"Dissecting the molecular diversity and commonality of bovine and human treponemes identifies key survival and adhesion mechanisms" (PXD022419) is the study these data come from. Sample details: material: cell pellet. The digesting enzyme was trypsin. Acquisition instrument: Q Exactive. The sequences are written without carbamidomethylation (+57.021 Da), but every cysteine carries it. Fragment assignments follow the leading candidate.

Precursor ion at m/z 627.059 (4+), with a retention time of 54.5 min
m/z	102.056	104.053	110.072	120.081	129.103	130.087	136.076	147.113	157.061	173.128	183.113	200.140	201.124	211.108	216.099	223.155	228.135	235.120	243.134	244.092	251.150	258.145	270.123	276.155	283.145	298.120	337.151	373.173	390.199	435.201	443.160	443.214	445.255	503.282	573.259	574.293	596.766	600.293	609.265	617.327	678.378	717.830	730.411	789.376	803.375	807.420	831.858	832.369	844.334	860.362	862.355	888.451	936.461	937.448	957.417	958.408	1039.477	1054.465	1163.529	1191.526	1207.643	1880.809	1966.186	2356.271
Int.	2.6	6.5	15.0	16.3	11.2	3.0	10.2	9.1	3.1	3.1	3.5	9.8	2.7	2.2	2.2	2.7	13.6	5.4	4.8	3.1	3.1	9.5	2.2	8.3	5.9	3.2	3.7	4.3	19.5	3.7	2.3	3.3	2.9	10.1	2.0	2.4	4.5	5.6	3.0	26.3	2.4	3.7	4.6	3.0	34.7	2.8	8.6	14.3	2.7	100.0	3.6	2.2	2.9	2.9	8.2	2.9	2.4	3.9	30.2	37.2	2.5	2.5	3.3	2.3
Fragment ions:
mz,ion
102.056,imm E
110.072,imm H
120.081,imm F
129.103,y1-H2O
130.087,y1-NH3
136.076,imm Y
147.113,y1
200.140,internal LN-CO
216.099,internal NE-CO
223.155,internal HI-CO
228.135,internal LN
235.120,internal PH
243.134,internal IE
244.092,internal NE
251.150,internal HI
258.145,y2-H2O
276.155,y2
283.145,a2
373.173,b5^2
390.199,y3
435.201,internal YDR
445.255,internal PPHI
503.282,y4
600.293,y5-NH3
617.327,y5
730.411,y6
831.858,b14^2
832.369,a6
860.362,b6
957.417,b7
1054.465,b8
1163.529,a9
1191.526,b9
First choice: FYDRYDPPHIEGGDILNINEK
Est. probability: 0.99
Not ruled out: nothing close
PTMs: none | Chemical formula: C113H165N29O36 | Calculated monoisotopic mass: 2504.1972 Da | Cleavages seen: 12 of 20 | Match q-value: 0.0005 | Observed mass: 2504.207 Da | Order taken from the database: F1-Y5, I10-D14